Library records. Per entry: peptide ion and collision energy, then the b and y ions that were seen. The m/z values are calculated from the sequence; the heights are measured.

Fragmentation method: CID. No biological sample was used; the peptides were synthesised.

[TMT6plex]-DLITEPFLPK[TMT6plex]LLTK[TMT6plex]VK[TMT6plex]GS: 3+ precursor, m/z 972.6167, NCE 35
345.197(17) "b1"
458.281(18) "b2"
520.329(5) "y3"
539.355(1) "y6 2+"
571.365(20) "b3"
619.398(7) "y4"
672.413(11) "b4"
801.456(44) "b5"
806.989(8) "b10 2+"
831.068(4) "y9 2+"
863.531(20) "b11 2+"
879.595(77) "y10 2+"
898.508(7) "b6"
920.073(49) "b12 2+"
936.137(19) "y11 2+"
976.656(5) "y5"
1009.671(3) "y12 2+"
1045.577(16) "b7"
1058.197(100) "y13 2+"
1077.703(12) "y6"
1122.719(14) "y14 2+"
1149.226(7) "b14 2+"
1158.661(13) "b8"
1173.242(29) "y15 2+"
1190.787(11) "y7"
1198.760(9) "b15 2+"
1229.784(12) "y16 2+"
1255.714(1) "b9"
1286.326(21) "y17 2+"
1303.871(7) "y8"
1405.900(2) "b17 2+"
1612.971(1) "b10"
1661.129(1) "y9"
1758.182(7) "y10"

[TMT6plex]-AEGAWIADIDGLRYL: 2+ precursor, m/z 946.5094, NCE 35
301.207(3) "b1"
430.250(7) "b2"
487.271(5) "b3"
558.308(10) "b4"
564.350(1) "y4"
621.372(100) "y5"
667.859(4) "y11 2+"
703.377(4) "y12 2+"
731.888(1) "y13 2+"
736.399(16) "y6"
744.388(18) "b5"
796.409(6) "y14 2+"
799.430(15) "b13 2+"
849.483(52) "y7"
857.472(21) "b6"
880.962(35) "b14 2+"
928.509(25) "b7"
964.510(3) "y8"
1035.547(6) "y9"
1043.536(62) "b8"
1148.631(4) "y10"
1156.620(12) "b9"
1271.647(70) "b10"
1328.668(2) "b11"
1334.710(4) "y11"
1405.747(2) "y12"
1441.752(2) "b12"
1462.769(6) "y13"
1591.812(2) "y14"

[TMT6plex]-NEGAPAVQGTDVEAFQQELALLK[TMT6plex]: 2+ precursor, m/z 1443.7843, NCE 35
473.256(23) "b2"
489.360(14) "y2"
530.277(30) "b3"
601.314(100) "b4"
602.444(51) "y3"
673.481(37) "y4"
698.367(9) "b5"
769.404(50) "b6"
786.565(28) "y5"
868.473(90) "b7"
915.608(23) "y6"
917.512(2) "y14 2+"
946.022(3) "y15 2+"
996.531(47) "b8"
1010.052(1) "y16 2+"
1043.666(27) "y7"
1053.553(27) "b9"
1095.104(9) "y18 2+"
1154.600(42) "b10"
1171.725(30) "y8"
1179.149(2) "y20 2+"
1269.627(94) "b11"
1272.181(12) "y22 2+"
1318.793(40) "y9"
1368.696(50) "b12"
1389.830(55) "y10"
1497.738(52) "b13"
1518.873(32) "y11"
1568.775(38) "b14"
1617.941(93) "y12"
1715.844(31) "b15"
1732.968(21) "y13"
1834.016(13) "y14"
1843.902(13) "b16"
1891.037(68) "y15"
1971.961(3) "b17"

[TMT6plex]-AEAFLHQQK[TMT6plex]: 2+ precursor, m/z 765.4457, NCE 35
301.207(11) "b1"
376.276(33) "y1"
385.230(4) "y4 2+"
430.250(36) "b2"
441.772(4) "y5 2+"
449.753(5) "b6 2+"
501.287(35) "b3"
504.334(36) "y2"
515.306(5) "y6 2+"
550.824(9) "y7 2+"
577.811(2) "b8 2+"
615.346(26) "y8 2+"
632.393(50) "y3"
648.355(100) "b4"
769.452(5) "y4"
882.536(38) "y5"
898.498(31) "b6"
1026.557(26) "b7"
1029.604(23) "y6"
1100.641(29) "y7"
1154.616(18) "b8"
1229.684(15) "y8"

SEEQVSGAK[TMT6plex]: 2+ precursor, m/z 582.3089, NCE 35
217.082(2) "b2"
346.124(4) "b3"
376.276(39) "y1"
409.750(5) "y6 2+"
447.313(14) "y2"
474.183(14) "b4"
504.334(38) "y3"
538.793(3) "y8 2+"
573.251(100) "b5"
591.366(70) "y4"
660.284(17) "b6"
690.435(11) "y5"
717.305(8) "b7"
788.342(20) "b8"
818.493(5) "y6"
947.536(1) "y7"